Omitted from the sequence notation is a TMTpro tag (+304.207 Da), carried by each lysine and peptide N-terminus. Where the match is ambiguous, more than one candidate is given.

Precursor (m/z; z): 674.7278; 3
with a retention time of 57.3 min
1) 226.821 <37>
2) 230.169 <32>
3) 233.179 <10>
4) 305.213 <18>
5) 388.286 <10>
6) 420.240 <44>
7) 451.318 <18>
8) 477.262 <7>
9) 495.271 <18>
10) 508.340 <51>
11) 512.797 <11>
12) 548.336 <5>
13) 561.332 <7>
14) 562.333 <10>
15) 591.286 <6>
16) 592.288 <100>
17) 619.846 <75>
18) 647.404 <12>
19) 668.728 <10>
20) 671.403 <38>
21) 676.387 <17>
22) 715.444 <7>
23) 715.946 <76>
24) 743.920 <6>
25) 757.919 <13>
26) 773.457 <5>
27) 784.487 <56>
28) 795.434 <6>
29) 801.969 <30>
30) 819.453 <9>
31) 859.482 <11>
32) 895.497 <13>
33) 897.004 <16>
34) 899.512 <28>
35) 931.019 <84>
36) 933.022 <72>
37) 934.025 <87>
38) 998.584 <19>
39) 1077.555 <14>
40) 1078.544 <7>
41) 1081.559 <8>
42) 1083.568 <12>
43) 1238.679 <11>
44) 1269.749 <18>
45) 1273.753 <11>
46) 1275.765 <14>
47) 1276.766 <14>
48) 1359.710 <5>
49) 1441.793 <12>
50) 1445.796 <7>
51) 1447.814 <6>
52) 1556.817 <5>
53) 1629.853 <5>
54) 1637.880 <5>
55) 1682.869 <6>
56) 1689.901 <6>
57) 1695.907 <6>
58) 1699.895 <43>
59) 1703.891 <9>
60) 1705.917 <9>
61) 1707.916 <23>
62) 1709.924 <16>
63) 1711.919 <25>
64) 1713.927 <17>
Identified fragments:
* 305.213 = cleaved tag
* 420.240 = b1
* 451.318 = y1
* 477.262 = b2
* 508.340 = y2
* 512.797 = b4 2+
* 548.336 = N[Deamidated]K internal
* 562.333 = b5 2+
* 592.288 = b3
* 619.846 = b6 2+
* 647.404 = N[Deamidated]KV internal
* 668.728 = p-H2O 3+
* 671.403 = y3
* 676.387 = b7 2+
* 715.946 = y7 2+
* 757.919 = b8 2+
* 773.457 = y8 2+
* 784.487 = y4
* 801.969 = y9 2+
* 899.512 = y5
* 998.584 = y6
* 1238.679 = b6
Sequences that fit: {"DGN[Deamidated]KVDLYGK": "99%"}
PTMs: deamidation on N3 | Formula: C72[13C]21H151N15[15N]6O27 | Calculated mass: 2021.1615 Da | Share of listed intensity explained: 47% | Bonds covered: 9 of 9 | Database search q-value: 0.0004 | Neutral mass: 2021.162 Da | Order not fixed by the main ion series: none

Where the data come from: Proteins were cut into peptides with trypsin. Measured on Orbitrap Fusion Lumos.